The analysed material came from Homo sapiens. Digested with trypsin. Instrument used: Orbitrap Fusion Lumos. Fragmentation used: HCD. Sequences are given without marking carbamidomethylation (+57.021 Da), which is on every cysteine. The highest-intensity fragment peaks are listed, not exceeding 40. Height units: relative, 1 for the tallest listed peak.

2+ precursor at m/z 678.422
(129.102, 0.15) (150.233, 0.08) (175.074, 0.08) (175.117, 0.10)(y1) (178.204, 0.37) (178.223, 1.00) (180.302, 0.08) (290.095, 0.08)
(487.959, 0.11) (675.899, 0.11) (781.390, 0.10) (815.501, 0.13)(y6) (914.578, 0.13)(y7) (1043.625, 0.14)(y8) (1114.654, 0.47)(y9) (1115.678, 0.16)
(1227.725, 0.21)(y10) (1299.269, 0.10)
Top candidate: KLAEVTK[GG]VVVR (high)
PTMs: a diglycine remnant of ubiquitin on K7
Chemical formula: C60H110N18O17
Theoretical neutral mass: 1354.8296 Da
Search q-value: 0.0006
Measured neutral mass: 1354.829 Da